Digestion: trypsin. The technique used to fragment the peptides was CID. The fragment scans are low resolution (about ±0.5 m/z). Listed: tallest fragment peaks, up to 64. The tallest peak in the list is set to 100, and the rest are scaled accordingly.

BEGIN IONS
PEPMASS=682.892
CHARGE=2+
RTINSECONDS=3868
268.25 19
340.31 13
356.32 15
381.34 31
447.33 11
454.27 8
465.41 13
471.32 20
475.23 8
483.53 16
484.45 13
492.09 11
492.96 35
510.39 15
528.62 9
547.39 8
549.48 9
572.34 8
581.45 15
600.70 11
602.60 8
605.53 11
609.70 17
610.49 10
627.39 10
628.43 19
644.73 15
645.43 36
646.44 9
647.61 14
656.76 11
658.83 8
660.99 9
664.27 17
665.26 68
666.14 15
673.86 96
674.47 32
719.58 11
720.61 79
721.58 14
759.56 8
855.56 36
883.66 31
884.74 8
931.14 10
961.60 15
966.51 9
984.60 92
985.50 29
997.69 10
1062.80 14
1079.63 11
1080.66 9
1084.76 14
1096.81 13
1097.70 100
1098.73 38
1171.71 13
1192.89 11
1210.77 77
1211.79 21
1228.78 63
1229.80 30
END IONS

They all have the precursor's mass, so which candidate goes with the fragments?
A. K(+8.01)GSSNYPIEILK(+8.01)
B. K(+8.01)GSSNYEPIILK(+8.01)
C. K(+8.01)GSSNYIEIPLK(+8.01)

It's A: K(+8.01)GSSNYPIEILK(+8.01).

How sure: high
Fragment matches: 268.25: y2; 340.31: a4; 381.34: y3; 454.27: a5; 465.41: b5-NH3; 492.96: b9(2+); 510.39: y4; 605.53: y5-H2O; 627.39: b6-H2O; 628.43: b6-NH3; 645.43: b6; 646.44: b6 M+1; 673.86: p-H2O(2+); 720.61: y6; 721.58: y6 M+1; 855.56: b8; 883.66: y7; 884.74: y7 M+1; 966.51: b9-H2O; 984.60: b9; 985.50: b9 M+1; 997.69: y8; 1079.63: b10-H2O; 1084.76: y9; 1097.70: b10; 1098.73: b10 M+1; 1171.71: y10; 1210.77: b11; 1228.78: y11; 1229.80: y11 M+1